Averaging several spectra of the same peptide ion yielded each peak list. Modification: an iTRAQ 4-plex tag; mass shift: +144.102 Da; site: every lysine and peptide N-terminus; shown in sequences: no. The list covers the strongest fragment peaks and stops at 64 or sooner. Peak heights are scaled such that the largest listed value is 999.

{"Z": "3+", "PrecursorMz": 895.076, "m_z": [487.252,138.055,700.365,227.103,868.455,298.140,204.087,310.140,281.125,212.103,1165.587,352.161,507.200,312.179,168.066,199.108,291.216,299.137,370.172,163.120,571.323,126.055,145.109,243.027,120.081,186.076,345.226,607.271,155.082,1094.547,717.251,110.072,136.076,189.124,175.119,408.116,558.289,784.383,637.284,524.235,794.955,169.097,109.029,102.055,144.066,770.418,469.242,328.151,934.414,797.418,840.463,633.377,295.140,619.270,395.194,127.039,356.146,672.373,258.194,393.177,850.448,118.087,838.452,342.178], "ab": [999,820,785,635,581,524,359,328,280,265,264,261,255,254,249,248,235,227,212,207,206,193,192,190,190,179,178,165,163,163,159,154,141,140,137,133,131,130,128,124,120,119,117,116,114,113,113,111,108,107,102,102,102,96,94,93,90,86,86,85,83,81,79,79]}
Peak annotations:
m/z 118.087: y1
m/z 189.124: y2
m/z 487.252: y6
m/z 558.289: y7
m/z 784.383: y9
m/z 258.194: b1
m/z 345.226: b2
m/z 571.323: b4
m/z 700.365: b5
m/z 797.418: b6
m/z 868.455: b7
m/z 1094.547: b9
m/z 1165.587: b10
m/z 469.242: y6-H2O
m/z 850.448: b7-H2O
m/z 672.373: a5
m/z 840.463: a7
m/z 212.103: int PGG
m/z 298.140: int EPA
m/z 299.137: int PGGS
m/z 310.140: int PET-H2O
m/z 328.151: int PET
m/z 356.146: int PEE
m/z 370.172: int PGGSA
m/z 395.194: int EPAP
m/z 408.116: int PET(+79.97)
m/z 524.235: int PEEPA
m/z 102.055: imm. E
m/z 145.109: tag ion
Peptide call: LSPEEPAPEAPET(+79.97)PETPEAPGGSAV (low, 60%) / LSPEEPAPEAPETPET(+79.97)PEAPGGSAV (low, 40%)
These differ only in where the modification sits.

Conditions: The analysed material came from Mus musculus. Note that fragmentation was by HCD.